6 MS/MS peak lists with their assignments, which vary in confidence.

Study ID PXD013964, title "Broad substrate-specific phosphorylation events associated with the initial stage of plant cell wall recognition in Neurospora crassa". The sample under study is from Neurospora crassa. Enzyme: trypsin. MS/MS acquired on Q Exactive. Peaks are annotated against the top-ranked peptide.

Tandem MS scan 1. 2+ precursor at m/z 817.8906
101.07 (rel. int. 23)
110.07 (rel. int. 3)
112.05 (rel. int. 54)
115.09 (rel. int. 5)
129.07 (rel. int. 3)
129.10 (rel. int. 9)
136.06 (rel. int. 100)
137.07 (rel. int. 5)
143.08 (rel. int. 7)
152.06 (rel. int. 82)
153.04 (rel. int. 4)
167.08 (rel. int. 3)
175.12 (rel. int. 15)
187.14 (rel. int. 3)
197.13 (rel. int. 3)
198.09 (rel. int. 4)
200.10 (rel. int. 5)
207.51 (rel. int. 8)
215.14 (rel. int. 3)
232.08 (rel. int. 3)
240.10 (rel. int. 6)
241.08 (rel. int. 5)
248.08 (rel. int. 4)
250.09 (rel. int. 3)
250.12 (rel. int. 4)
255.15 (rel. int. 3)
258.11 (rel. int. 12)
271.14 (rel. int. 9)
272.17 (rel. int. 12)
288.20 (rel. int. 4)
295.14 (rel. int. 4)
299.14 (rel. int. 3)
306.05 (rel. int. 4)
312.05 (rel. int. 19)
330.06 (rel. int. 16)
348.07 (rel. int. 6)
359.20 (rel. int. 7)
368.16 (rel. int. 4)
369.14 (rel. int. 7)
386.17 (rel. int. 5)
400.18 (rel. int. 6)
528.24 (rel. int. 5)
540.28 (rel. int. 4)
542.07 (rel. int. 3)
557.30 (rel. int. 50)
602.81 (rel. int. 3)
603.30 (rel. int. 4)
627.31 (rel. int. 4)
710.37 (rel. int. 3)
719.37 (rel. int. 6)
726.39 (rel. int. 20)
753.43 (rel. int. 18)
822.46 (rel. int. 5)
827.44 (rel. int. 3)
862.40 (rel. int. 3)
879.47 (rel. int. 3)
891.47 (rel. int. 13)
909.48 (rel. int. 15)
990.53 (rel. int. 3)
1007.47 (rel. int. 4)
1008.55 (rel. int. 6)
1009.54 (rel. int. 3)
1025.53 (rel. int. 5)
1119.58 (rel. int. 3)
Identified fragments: 175.12 y1 +R | 272.17 y2 +P | 359.20 y3 +S | 557.30 y5 +PT | 753.43 y7 +PV | 143.08 b2 +AA | 271.14 b3 +Q | 400.18 b4 +E | 528.24 b5 +Q | 627.31 b6 +V | 255.15 y2-NH3 | 540.28 y5-NH3 | 822.46 y8-H3PO4 | 909.48 y9-H3PO4 | 1008.55 y10-H3PO4 | 115.09 a2 | 368.16 internal QEQ-H2O | 386.17 internal QEQ | 101.07 Imm-Q
Potential peptides:
#1 AAQEQVSS(+79.97)PVPTSPR picked at isotope +1, 0.75
#2 AAQEQVS(+79.97)SPVPTSPR picked at isotope +1, 0.15
Too few site-determining ions to place the modification firmly.
Measured neutral mass: 1633.767 Da (M+1 peak)

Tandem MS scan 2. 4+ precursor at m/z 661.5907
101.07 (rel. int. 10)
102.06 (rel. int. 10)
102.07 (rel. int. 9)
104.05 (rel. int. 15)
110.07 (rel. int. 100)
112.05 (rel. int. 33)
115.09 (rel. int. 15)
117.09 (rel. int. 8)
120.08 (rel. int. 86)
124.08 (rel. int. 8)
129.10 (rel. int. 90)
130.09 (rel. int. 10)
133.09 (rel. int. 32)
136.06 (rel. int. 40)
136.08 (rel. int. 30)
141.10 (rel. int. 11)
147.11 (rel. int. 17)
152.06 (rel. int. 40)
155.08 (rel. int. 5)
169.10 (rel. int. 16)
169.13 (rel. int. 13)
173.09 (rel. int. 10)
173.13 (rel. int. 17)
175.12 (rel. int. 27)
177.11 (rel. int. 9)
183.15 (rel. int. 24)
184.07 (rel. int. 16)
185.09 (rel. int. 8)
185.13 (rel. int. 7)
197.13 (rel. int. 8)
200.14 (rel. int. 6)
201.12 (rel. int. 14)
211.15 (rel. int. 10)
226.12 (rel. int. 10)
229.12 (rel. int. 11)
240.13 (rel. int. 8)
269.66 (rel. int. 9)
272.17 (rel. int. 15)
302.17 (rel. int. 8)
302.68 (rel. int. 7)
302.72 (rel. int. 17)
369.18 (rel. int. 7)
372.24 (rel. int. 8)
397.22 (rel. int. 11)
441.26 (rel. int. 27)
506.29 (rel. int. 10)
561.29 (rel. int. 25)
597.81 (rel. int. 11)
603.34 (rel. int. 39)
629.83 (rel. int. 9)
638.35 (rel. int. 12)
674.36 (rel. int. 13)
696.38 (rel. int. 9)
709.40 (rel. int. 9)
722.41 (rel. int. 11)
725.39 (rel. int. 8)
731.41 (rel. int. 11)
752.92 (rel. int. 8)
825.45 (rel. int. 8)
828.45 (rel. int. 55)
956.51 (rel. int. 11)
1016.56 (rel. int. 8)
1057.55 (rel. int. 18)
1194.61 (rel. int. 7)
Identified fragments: 175.12 y1 +R | 272.17 y2 +P | 506.29 y4 +PH | 603.34 y5 +P | 302.17 y5++ | 828.45 y7 +PQ | 956.51 y8 +Q | 1057.55 y9 +T | 1194.61 y10 +H | 597.81 y10++ | 725.39 y13++ +AAI | 825.45 y15++ +SI | 372.24 b3 +SRK | 441.26 b4-H3PO4 | 269.66 b5-H3PO4++ | 397.22 b8-H3PO4++ | 101.07 Imm-Q | 110.07 Imm-H
Potential peptides:
#1 SRKS(+79.97)PPSATSIAAIHTQPQPPHPR picked at isotope +2, 0.90
#2 S(+79.97)RKSPPSATSIAAIHTQPQPPHPR picked at isotope +2, 0.05
Too few site-determining ions to place the modification firmly.
Matched intensity: 33%
Measured neutral mass: 2642.334 Da (M+2 peak)
Order not shown by the fragments: S1-K3, S4-T9, S10-I11, A12-I14, P18-Q19, P21-H22

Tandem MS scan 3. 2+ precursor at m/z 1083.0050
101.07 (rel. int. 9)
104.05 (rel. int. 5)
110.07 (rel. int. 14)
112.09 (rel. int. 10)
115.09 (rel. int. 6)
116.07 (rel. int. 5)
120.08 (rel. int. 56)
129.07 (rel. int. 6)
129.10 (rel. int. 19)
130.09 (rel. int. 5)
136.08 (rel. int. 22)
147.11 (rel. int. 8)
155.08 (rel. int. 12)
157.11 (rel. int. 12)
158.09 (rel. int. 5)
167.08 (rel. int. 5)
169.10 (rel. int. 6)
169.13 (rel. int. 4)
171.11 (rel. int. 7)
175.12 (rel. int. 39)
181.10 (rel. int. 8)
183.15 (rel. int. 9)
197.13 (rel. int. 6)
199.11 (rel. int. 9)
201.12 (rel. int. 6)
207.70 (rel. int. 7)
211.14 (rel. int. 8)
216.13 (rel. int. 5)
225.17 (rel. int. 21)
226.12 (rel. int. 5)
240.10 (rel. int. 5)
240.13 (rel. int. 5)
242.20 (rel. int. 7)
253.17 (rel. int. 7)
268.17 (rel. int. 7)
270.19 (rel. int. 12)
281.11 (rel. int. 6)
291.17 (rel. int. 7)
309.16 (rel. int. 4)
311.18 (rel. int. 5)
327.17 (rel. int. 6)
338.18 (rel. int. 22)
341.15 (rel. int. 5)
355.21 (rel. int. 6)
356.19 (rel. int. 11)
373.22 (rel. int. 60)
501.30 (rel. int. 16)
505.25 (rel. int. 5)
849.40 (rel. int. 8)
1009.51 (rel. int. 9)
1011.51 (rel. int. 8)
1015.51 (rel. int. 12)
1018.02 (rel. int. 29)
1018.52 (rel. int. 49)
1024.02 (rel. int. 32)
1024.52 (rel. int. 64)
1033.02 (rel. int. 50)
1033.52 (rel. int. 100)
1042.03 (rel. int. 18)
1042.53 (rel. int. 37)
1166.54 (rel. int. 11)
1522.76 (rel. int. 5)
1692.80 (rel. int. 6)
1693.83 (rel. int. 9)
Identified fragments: 175.12 y1 +R | 373.22 y3 +PT | 270.19 b2 +RL | 1522.76 b14 | 157.11 y1-H2O | 158.09 y1-NH3 | 355.21 y3-H2O | 356.19 y3-NH3 | 253.17 b2-NH3 | 1692.80 b16-H3PO4 | 242.20 a2 | 1033.02 p-H3PO4++ | 268.17 internal LPG | 101.07 Imm-Q | 104.05 Imm-M | 112.09 Imm-R-NH3 | 120.08 Imm-F | 136.08 Imm-Y | 1033.52 p-H3PO4++ M+1
Potential peptides:
#1 RLPGIMSYFNQSGAST(+79.97)PTR picked at isotope +2, 0.35
#2 RLPGIMS(+79.97)YFNQSGASTPTR picked at isotope +2, 0.15
Too few site-determining ions to place the modification firmly.
Measured neutral mass: 2163.995 Da (M+2 peak)

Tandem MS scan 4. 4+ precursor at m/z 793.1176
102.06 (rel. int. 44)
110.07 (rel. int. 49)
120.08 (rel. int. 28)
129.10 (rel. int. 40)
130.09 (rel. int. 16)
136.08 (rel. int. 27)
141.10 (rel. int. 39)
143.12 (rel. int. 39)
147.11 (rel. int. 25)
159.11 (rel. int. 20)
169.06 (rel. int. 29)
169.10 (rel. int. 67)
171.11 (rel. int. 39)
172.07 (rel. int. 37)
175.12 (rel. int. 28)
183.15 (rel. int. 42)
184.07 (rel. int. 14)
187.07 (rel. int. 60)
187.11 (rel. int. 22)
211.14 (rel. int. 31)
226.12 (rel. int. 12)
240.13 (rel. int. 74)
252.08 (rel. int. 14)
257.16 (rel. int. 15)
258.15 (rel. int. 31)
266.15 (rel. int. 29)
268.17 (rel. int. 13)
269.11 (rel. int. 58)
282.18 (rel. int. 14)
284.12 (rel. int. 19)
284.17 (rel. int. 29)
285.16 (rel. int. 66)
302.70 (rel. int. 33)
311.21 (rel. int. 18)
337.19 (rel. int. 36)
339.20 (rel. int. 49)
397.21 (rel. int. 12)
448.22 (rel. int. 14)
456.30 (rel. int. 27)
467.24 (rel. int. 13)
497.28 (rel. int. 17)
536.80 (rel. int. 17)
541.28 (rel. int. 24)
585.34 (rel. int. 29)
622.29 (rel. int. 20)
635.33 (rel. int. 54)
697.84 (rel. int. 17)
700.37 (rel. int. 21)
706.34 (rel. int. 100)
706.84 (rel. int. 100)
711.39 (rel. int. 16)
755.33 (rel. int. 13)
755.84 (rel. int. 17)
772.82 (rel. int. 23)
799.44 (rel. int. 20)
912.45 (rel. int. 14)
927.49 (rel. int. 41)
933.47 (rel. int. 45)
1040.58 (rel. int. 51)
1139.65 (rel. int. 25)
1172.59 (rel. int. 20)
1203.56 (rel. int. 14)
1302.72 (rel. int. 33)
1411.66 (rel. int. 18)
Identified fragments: 147.11 y1 +K | 933.47 y9 | 467.24 y9++ | 1172.59 y12 +PAA | 635.33 y13++ +P | 269.11 b2 +MH | 129.10 y1-H2O | 130.09 y1-NH3 | 711.39 y15-H2O++ | 772.82 b14-H2O++ | 102.06 Imm-E | 110.07 Imm-H
Potential peptides:
#1 MHSS(+79.97)VESERPASPSPAVAPPAAPAIMDSTAK, 0.15
#2 MHSSVESERPAS(+79.97)PSPAVAPPAAPAIMDSTAK, 0.15
#3 MHS(+79.97)SVESERPASPSPAVAPPAAPAIMDSTAK, 0.15
#4 MHSSVES(+79.97)ERPASPSPAVAPPAAPAIMDSTAK, 0.10
Too few site-determining ions to place the modification firmly.
Measured neutral mass: 3168.441 Da

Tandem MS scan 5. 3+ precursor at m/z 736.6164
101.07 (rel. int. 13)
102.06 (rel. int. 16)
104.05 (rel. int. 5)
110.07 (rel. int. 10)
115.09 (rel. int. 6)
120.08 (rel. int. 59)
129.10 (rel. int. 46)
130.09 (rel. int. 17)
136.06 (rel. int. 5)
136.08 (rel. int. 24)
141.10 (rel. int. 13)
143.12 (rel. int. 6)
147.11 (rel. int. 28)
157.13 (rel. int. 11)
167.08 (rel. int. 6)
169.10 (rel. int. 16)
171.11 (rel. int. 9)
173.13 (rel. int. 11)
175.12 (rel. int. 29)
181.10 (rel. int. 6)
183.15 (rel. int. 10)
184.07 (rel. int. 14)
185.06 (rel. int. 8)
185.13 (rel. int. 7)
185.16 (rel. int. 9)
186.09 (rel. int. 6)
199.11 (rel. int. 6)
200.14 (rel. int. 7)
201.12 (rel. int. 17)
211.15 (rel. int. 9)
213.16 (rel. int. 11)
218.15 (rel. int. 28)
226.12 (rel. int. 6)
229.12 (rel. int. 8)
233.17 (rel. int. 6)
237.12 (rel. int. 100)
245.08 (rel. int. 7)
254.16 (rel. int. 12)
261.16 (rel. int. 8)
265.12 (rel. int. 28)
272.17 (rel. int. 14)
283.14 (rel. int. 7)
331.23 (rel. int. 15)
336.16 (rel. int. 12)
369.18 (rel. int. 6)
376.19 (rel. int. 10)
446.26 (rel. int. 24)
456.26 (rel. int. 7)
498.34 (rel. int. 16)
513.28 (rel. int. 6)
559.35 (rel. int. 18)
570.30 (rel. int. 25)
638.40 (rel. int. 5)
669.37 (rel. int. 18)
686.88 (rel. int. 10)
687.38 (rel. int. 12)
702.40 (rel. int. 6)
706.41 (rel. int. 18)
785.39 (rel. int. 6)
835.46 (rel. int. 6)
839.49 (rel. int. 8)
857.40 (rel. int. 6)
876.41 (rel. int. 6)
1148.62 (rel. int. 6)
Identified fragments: 147.11 y1 +K | 218.15 y2 +A | 331.23 y3 +I | 446.26 y4 +D | 559.35 y5 +L | 706.41 y6 +F | 835.46 y7 +E | 265.12 b2 +TY | 336.16 b3 +A | 129.10 y1-H2O | 130.09 y1-NH3 | 200.14 y2-H2O | 201.12 y2-NH3 | 237.12 a2 | 157.13 internal AL-CO | 185.13 internal AL | 229.12 internal LD | 245.08 internal DE | 376.19 internal FLD | 102.06 Imm-E | 120.08 Imm-F | 136.08 Imm-Y
Potential peptides:
#1 TYALS(+79.97)DEDS(+79.97)DDEFLDIAK picked at isotope +1, 0.99
Matched intensity: 56%
Measured neutral mass: 2206.827 Da (M+1 peak)
Order not shown by the fragments: T1-Y2, L4-D11

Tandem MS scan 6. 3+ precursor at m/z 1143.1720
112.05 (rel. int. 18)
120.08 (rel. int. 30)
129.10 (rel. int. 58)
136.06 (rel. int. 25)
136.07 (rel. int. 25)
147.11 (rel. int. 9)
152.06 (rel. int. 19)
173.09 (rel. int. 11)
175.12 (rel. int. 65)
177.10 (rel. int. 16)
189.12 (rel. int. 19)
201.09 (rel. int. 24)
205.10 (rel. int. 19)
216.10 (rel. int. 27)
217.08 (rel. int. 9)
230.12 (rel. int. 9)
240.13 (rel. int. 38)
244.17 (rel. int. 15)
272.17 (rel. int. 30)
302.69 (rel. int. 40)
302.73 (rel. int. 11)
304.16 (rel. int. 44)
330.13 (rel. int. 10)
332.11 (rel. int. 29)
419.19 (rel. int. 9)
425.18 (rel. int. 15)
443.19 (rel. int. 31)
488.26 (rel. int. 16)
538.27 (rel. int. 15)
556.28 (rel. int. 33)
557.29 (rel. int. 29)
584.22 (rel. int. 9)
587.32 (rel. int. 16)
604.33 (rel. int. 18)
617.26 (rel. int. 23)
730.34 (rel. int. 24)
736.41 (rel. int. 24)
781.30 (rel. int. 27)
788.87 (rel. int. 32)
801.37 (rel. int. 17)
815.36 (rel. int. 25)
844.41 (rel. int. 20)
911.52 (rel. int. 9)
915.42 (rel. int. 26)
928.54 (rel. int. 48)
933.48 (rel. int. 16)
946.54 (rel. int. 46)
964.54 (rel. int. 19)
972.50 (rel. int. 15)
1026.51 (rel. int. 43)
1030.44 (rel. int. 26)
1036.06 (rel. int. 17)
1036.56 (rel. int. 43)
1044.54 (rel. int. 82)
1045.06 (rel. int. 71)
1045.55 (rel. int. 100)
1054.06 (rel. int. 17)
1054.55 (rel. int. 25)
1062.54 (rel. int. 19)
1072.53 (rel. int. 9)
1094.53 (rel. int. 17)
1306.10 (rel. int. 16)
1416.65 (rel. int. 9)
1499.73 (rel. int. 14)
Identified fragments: 175.12 y1 +R | 488.26 y4 +QNA | 587.32 y5 +V | 972.50 y8 +QQE | 216.10 b2 +TN | 443.19 b5-H3PO4 | 556.28 b6-H3PO4 | 136.07 Imm-Y
Potential peptides:
#1 TNSS(+79.97)AIYPTGSSMVNGHGNNQQEQQEVQNAR picked at isotope +1, 0.10
#2 TNSS(+79.97)AIYPTGSSMVN(+0.98)GHGNNQQEQQEVQNAR, 0.10
#3 TNSSAIY(+79.97)PTGSSMVNGHGNNQQEQQEVQNAR picked at isotope +1, 0.10
#4 TNS(+79.97)SAIYPTGSSMVNGHGNNQQEQQEVQNAR picked at isotope +1, 0.05
Measured neutral mass: 3426.494 Da (M+1 peak)